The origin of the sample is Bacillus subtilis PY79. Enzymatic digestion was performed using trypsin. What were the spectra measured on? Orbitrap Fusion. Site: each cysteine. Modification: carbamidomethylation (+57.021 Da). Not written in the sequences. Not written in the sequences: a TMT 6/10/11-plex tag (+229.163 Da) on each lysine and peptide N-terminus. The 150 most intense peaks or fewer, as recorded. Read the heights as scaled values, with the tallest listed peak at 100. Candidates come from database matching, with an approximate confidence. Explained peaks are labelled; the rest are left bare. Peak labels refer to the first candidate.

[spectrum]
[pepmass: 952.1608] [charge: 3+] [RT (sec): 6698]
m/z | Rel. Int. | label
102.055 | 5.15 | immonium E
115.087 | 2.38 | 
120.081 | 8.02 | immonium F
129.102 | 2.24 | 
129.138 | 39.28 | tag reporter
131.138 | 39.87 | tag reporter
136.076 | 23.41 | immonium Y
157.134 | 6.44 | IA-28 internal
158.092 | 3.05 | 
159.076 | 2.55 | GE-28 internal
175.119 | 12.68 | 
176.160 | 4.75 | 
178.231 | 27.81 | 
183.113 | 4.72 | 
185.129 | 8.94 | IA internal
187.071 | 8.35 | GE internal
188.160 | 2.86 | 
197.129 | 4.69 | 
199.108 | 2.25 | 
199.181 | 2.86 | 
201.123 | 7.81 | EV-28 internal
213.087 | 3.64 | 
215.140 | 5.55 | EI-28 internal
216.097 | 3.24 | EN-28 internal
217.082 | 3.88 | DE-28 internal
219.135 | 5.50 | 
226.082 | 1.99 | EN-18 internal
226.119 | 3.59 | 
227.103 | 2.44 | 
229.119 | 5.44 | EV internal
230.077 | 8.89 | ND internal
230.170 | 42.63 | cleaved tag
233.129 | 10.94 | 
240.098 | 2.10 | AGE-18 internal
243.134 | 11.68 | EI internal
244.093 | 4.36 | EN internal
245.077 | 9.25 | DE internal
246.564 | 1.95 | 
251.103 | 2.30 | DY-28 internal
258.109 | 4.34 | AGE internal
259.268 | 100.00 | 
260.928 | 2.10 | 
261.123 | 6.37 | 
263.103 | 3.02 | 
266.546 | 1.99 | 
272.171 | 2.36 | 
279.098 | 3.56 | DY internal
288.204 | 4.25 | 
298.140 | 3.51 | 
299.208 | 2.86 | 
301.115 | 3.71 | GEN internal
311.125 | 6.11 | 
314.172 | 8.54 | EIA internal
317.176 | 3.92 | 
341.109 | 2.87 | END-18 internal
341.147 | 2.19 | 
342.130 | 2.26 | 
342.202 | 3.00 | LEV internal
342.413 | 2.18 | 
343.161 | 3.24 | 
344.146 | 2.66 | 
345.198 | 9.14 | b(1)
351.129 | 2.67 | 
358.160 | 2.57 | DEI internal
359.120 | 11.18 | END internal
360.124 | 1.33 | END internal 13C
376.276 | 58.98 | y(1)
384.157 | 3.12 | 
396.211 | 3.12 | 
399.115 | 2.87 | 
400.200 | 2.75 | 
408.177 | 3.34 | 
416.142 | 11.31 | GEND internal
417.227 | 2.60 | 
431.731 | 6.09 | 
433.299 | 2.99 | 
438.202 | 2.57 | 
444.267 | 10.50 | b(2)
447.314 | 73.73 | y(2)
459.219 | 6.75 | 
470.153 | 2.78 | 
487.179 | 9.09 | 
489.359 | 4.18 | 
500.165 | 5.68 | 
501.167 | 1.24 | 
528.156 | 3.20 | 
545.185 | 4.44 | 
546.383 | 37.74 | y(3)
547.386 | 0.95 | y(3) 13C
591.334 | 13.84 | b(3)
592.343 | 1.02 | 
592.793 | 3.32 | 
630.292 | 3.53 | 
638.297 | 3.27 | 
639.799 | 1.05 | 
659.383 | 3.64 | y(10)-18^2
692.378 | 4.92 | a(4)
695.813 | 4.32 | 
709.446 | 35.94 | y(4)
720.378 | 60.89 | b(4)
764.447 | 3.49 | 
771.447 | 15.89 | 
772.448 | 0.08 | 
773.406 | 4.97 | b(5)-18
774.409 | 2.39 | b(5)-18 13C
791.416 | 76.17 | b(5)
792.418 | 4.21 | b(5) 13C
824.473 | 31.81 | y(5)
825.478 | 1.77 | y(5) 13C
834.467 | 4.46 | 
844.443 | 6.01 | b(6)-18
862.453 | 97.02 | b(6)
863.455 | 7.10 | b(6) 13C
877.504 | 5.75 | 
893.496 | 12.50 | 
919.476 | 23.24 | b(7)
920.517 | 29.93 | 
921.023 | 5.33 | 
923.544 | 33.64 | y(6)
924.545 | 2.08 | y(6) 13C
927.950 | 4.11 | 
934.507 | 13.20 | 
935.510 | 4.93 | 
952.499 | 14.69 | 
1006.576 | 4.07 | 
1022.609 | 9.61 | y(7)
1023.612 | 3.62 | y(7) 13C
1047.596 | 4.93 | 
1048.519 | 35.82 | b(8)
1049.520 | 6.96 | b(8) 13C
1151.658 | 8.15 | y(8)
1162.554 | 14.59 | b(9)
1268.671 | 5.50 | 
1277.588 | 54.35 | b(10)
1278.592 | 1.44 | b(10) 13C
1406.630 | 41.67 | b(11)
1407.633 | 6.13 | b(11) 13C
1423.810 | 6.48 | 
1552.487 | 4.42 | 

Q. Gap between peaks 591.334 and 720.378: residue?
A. The gap comes to 129.044. The residue that fits is glutamate (E), residue mass 129.043.

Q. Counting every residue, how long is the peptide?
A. Number of residues: 22.

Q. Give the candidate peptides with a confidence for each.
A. DVFEAAGENDEIALEVVDYVAK
Confidence: secure, 99%
Alternative assignments: none close

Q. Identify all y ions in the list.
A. y1, y2, y3, y4, y5, y6, y7 and y8.

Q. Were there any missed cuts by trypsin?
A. Zero.

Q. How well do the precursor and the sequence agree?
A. Calculation gives m/z 952.1636, hence an error of -2.9 ppm.

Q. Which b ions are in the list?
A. b1, b2, b3, b4, b5, b6, b7, b8, b9, b10 and b11.